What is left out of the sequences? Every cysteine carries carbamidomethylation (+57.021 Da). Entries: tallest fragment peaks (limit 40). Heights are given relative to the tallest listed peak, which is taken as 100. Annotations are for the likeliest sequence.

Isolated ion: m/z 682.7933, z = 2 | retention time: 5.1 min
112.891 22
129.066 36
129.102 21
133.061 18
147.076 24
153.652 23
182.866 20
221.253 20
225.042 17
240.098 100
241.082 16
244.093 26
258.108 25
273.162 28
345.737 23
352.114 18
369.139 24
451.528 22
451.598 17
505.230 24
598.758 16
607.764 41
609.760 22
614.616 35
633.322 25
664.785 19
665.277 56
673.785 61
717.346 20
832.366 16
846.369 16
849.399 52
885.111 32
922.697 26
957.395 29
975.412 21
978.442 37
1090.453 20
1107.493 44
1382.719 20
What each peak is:
133.061 y1+
505.230 y4+
633.322 y5+
849.399 y7+
978.442 y8+
1107.493 y9+
258.108 b2+
244.093 y2-H2O+
832.366 y7-NH3+
1090.453 y9-NH3+
609.760 y10-NH3++
240.098 b2-H2O+
241.082 b2-NH3+
369.139 b3-H2O+
957.395 b8-H2O+
607.764 b10-H2O++
673.785 precursor-H2O++
Assignment: EQEESEKDKEN (confidence 99%)
Calculated mass: 1363.5739 Da
Explained intensity: 51%
Bond coverage: 6 of 10

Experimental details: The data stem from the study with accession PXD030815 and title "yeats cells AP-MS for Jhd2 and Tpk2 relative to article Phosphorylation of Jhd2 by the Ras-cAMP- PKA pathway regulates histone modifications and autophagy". Sampled organism(s): Saccharomyces cerevisiae. Sample details: material: affinity-purified protein complexes from cell lysate; medium: YPD rich medium; time: grown to OD600 1.0; extract: anti-FLAG or IgG bead affinity purification, on-bead trypsin digest. Protease: trypsin. Data were collected with HCD fragmentation on Q Exactive HF.